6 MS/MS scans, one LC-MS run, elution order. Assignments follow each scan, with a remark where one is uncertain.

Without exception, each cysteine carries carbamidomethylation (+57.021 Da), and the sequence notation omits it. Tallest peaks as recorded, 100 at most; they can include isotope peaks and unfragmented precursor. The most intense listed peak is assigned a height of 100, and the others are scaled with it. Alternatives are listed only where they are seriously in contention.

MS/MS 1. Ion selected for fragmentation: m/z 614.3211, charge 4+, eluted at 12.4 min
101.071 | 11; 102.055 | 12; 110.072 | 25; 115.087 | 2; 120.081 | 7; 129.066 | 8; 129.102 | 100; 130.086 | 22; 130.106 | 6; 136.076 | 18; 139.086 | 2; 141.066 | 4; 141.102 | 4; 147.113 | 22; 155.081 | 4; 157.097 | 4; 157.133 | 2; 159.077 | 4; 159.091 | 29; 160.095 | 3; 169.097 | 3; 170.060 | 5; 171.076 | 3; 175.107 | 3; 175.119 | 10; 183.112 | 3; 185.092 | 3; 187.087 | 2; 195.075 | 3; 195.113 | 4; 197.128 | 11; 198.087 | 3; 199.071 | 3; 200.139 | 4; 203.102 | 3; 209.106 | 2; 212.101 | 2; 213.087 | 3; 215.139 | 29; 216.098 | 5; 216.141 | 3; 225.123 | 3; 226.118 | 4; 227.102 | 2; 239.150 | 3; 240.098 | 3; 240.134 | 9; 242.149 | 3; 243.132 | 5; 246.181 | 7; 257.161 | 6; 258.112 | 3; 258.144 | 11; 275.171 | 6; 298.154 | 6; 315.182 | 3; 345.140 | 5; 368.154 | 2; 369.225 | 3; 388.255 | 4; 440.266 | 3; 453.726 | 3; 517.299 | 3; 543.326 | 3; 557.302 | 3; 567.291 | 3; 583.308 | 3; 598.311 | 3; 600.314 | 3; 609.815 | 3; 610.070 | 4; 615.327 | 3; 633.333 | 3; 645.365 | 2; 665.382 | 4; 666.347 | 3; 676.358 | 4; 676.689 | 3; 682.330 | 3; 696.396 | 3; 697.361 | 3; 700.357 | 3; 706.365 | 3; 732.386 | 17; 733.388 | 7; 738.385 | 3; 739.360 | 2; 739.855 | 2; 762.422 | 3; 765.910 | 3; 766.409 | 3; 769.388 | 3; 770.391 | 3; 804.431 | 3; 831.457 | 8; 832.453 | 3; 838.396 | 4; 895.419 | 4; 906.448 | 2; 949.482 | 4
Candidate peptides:
  ELWKTEHAKDQEKVSQEIQK | 99%
What each peak is: {"147.113": "y1", "275.171": "y2", "388.255": "y3", "517.299": "y4", "645.365": "y5", "732.386": "y6", "831.457": "y7", "666.347": "y11(2+)", "765.910": "y13(2+)", "949.482": "y16(2+)", "633.333": "y16(3+)", "243.132": "b2", "557.302": "b4", "129.102": "y1-H2O", "130.086": "y1-NH3", "257.161": "y2-H2O", "258.144": "y2-NH3", "600.314": "y10-NH3(2+)", "225.123": "b2-H2O", "769.388": "b6-H2O", "906.448": "b7-H2O", "453.726": "b7-H2O(2+)", "739.360": "b12-H2O(2+)", "739.855": "b12-NH3(2+)", "102.055": "a1", "215.139": "a2", "609.815": "precursor-H2O(4+)", "610.070": "precursor-NH3(4+)", "345.140": "internal SQE", "368.154": "internal TEH", "101.071": "imm(Q)", "110.072": "imm(H)", "159.091": "imm(W)", "130.106": "y1-H2O+i", "160.095": "imm(W)+i", "216.141": "a2+i", "733.388": "y6+i", "766.409": "y13(2+)+i", "770.391": "b6-H2O+i", "832.453": "y7+i"}

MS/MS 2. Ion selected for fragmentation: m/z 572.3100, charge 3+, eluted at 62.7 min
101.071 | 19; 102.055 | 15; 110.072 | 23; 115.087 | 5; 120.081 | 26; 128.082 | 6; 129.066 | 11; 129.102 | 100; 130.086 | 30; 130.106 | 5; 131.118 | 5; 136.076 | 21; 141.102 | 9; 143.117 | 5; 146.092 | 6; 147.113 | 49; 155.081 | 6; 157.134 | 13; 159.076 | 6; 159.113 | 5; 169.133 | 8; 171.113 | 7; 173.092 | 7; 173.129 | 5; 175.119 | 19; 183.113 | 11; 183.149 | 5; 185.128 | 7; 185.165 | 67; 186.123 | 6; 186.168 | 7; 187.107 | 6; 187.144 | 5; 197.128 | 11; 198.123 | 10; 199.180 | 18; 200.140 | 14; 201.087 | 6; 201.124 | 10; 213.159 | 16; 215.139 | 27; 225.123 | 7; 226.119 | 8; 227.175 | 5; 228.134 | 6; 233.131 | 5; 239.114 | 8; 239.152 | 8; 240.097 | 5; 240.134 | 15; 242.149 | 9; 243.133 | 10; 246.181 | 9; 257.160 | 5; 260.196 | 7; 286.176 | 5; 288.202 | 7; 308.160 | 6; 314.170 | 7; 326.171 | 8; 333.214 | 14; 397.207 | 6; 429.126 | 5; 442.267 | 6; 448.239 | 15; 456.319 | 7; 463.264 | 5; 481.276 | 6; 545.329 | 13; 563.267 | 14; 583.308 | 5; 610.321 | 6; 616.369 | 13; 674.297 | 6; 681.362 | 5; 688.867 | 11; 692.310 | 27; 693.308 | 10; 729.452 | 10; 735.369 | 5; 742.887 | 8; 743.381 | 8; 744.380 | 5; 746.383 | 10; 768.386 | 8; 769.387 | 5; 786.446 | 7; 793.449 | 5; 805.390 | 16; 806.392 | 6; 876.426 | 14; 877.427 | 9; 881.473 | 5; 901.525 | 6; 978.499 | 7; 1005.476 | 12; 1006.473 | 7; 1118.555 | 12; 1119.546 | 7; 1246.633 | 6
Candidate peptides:
  VLQQKLEAIEDDSVK | 99%
What each peak is: {"147.113": "y1", "246.181": "y2", "333.214": "y3", "448.239": "y4", "563.267": "y5", "692.310": "y6", "805.390": "y7", "876.426": "y8", "1005.476": "y9", "1118.555": "y10", "213.159": "b2", "735.369": "b13(2+)", "129.102": "y1-H2O", "130.086": "y1-NH3", "674.297": "y6-H2O", "742.887": "y13-H2O(2+)", "185.165": "a2", "314.170": "internal LEA", "442.267": "internal KLEA", "101.071": "imm(Q)", "102.055": "imm(E)", "130.106": "y1-H2O+i", "186.168": "a2+i", "693.308": "y6+i", "806.392": "y7+i", "877.427": "y8+i", "1006.473": "y9+i"}

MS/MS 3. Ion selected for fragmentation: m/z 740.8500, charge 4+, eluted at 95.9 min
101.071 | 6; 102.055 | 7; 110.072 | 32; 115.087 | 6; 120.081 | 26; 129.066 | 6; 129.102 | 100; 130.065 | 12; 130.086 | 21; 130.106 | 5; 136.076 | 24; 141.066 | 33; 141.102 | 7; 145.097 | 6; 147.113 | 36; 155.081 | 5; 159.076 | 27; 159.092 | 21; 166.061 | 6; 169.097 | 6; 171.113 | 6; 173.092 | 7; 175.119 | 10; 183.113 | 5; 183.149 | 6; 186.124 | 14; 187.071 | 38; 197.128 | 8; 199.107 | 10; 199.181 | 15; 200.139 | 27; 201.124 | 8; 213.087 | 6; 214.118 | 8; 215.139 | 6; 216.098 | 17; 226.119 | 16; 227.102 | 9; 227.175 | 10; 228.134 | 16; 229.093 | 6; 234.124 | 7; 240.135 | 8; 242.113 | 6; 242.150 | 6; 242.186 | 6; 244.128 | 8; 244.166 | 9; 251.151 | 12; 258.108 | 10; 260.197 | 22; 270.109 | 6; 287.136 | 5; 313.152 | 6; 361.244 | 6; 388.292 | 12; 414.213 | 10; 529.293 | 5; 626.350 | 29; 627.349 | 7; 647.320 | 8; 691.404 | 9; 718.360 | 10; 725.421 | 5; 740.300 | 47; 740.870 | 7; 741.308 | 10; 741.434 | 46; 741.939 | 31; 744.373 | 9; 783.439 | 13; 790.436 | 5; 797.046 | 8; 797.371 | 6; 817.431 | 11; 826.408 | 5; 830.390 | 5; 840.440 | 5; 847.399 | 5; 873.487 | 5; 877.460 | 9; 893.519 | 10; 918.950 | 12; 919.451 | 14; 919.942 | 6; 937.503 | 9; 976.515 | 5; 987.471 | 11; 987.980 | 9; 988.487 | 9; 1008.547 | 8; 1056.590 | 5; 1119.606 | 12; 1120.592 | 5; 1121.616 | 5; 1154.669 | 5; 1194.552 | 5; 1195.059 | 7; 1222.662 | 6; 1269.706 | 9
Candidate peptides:
  ADATNVNNWHWTERDASNWSTDKLK with an M+1 precursor | 85%
  other | 15%
What each peak is: {"147.113": "y1", "260.197": "y2", "388.292": "y3", "691.404": "y6", "918.950": "y15(2+)", "987.471": "y16(2+)", "1194.552": "y19(2+)", "187.071": "b2", "258.108": "b3", "129.102": "y1-H2O", "130.086": "y1-NH3", "242.186": "y2-H2O", "159.076": "a2", "287.136": "internal ATN", "102.055": "imm(E)", "110.072": "imm(H)", "159.092": "imm(W)", "130.106": "y1-H2O+i", "919.451": "y15(2+)+i", "987.980": "y16(2+)+i", "988.487": "y16(2+)+2i", "1195.059": "y19(2+)+i"}

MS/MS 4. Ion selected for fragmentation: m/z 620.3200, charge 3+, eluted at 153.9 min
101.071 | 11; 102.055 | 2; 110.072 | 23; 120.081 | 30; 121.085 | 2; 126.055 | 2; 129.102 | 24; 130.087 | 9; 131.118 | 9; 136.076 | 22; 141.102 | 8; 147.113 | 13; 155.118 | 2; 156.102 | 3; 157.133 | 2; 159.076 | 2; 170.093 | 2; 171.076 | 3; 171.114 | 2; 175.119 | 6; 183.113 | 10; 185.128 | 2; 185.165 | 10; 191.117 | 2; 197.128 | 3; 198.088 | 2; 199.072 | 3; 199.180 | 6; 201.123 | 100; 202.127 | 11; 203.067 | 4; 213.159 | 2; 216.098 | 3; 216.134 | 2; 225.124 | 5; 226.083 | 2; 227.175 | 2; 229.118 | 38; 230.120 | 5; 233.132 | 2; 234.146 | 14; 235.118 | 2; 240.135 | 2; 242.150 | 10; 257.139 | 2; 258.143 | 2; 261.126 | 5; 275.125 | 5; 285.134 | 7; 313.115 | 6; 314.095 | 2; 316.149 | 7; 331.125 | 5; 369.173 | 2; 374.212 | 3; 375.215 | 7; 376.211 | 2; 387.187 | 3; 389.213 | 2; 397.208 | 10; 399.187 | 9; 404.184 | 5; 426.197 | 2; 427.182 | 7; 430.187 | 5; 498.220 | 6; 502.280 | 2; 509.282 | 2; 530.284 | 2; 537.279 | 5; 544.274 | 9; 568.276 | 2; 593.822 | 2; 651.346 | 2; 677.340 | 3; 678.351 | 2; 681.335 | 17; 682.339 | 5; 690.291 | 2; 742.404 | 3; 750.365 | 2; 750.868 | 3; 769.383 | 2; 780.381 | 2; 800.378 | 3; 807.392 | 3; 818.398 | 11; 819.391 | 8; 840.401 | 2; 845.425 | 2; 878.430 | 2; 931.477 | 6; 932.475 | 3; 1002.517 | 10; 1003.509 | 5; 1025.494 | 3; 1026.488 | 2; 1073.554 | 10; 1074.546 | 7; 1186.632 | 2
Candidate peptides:
  DLIQSDIAALHHFYSK with an M+1 precursor | 80%
  DLIQ[Deamidated]SDIAALHHFYSK | 10%
What each peak is, assuming the first: {"147.113": "y1", "234.146": "y2", "397.208": "y3", "544.274": "y4", "681.335": "y5", "818.398": "y6", "931.477": "y7", "1002.517": "y8", "1073.554": "y9", "537.279": "y9(2+)", "1186.632": "y10", "593.822": "y10(2+)", "229.118": "b2", "129.102": "y1-H2O", "130.087": "y1-NH3", "216.134": "y2-H2O", "800.378": "y6-H2O", "750.365": "y13-NH3(2+)", "201.123": "a2", "157.133": "internal IA-CO", "185.128": "internal IA", "198.088": "internal QS-H2O", "199.180": "internal LI-CO", "203.067": "internal SD", "216.098": "internal QS", "227.175": "internal LI", "242.150": "internal IQ", "257.139": "internal HF-CO", "275.125": "internal HH", "285.134": "internal HF", "313.115": "internal QSD-H2O", "316.149": "internal SDI", "331.125": "internal QSD", "387.187": "internal SDIA", "101.071": "imm(Q)", "110.072": "imm(H)", "120.081": "imm(F)", "136.076": "imm(Y)", "121.085": "imm(F)+i", "202.127": "a2+i", "230.120": "b2+i", "682.339": "y5+i", "750.868": "y13-NH3(2+)+i", "932.475": "y7+i"}

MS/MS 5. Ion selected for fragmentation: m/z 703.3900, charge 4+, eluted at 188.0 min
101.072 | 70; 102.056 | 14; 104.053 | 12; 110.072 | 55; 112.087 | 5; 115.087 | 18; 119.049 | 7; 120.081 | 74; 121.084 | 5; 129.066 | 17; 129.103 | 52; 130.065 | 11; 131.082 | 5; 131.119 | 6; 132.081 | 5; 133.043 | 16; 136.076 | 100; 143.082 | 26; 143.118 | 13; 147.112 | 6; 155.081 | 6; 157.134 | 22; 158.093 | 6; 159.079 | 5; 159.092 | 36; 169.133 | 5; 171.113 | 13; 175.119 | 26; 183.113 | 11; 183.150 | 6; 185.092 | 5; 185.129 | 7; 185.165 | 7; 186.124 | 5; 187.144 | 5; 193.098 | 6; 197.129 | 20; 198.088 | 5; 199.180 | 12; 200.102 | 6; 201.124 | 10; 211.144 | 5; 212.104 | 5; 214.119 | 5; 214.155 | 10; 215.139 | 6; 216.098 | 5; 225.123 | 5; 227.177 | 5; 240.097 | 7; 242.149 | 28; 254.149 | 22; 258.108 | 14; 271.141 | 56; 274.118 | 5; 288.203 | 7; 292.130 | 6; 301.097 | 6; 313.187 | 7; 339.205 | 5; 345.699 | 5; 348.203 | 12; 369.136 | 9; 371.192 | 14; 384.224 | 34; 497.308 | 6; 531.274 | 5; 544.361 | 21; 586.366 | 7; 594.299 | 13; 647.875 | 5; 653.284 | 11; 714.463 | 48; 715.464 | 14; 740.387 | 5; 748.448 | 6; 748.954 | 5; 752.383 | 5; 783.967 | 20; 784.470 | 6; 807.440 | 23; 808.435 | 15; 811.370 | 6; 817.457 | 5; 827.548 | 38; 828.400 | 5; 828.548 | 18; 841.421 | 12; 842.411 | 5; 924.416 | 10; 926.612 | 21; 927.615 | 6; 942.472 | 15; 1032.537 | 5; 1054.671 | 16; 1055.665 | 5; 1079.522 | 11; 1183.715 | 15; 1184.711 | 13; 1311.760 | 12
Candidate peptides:
  AAQLIGTCSQNVAAIQEQVLGLGALRK with an M+1 precursor | 90%
What each peak is: {"147.112": "y1", "544.361": "y5", "714.463": "y7", "827.548": "y8", "926.612": "y9", "1054.671": "y10", "1183.715": "y11", "1311.760": "y12", "748.448": "y14(2+)", "783.967": "y15(2+)", "143.082": "b2", "271.141": "b3", "384.224": "b4", "497.308": "b5", "129.103": "y1-H2O", "647.875": "y12-NH3(2+)", "115.087": "a2", "242.149": "internal VAA", "313.187": "internal AQL", "371.192": "internal IQE", "101.072": "imm(Q)", "102.056": "imm(E)", "112.087": "imm(R-NH3)", "133.043": "imm(C(cam))", "715.464": "y7+i", "748.954": "y14(2+)+i", "784.470": "y15(2+)+i", "828.548": "y8+i", "927.615": "y9+i", "1055.665": "y10+i", "1184.711": "y11+i"}

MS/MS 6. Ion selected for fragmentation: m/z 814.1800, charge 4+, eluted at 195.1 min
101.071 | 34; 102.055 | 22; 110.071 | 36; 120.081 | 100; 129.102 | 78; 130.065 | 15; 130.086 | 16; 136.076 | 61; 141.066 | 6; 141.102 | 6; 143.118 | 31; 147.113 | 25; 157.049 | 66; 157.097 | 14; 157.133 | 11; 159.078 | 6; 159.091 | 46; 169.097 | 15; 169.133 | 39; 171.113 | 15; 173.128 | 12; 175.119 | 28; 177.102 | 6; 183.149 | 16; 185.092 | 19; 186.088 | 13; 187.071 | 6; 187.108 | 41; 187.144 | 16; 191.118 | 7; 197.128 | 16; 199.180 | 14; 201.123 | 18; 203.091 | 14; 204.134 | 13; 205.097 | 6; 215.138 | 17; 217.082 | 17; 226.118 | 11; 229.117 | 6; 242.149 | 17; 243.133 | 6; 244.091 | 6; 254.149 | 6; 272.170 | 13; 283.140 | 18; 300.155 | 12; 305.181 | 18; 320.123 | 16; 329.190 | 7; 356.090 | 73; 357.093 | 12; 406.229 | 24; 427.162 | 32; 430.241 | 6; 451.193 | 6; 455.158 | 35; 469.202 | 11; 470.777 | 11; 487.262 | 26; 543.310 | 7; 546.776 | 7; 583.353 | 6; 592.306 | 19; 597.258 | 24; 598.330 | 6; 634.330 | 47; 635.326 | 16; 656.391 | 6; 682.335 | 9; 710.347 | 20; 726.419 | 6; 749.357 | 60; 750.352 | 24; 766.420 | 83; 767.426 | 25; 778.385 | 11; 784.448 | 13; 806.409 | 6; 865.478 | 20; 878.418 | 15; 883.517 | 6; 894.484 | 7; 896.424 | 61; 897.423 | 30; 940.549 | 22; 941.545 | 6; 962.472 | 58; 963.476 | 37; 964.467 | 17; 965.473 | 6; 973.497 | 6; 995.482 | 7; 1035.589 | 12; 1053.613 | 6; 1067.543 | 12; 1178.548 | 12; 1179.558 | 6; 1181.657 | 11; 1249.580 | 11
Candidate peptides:
  TLKAEIQVGLQPGQGEQLLASEPSWWTTGK with an M+1 precursor | 90%
What each peak is: {"147.113": "y1", "204.134": "y2", "305.181": "y3", "406.229": "y4", "592.306": "y5", "778.385": "y6", "962.472": "y8", "1178.548": "y10", "1249.580": "y11", "215.138": "b2", "543.310": "b5", "656.391": "b6", "784.448": "b7", "883.517": "b8", "940.549": "b9", "470.777": "b9(2+)", "1053.613": "b10", "129.102": "y1-H2O", "130.086": "y1-NH3", "187.108": "y2-NH3", "197.128": "b2-H2O", "187.144": "a2", "283.140": "internal QPG", "469.202": "internal PGQGE", "597.258": "internal PGQGEQ", "101.071": "imm(Q)", "102.055": "imm(E)", "159.091": "imm(W)", "941.545": "b9+i", "963.476": "y8+i", "1179.558": "y10+i"}

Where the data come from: organism=Homo sapiens. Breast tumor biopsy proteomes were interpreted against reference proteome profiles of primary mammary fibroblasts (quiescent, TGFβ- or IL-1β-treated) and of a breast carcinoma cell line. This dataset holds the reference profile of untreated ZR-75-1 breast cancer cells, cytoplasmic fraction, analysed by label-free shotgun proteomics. Cultured ZR-75-1 cells fractionated into cytoplasmic fraction, proteins digested with trypsin, label-free LC-MS/MS on a Q Exactive; duplicate injections per sample. Experimental condition: strain: ZR-75-1; material: cultured breast cancer cells; health: breast carcinoma cell line; method: label-free LC-MS/MS, Q Exactive. Digestion: trypsin. Fragmentation | HCD.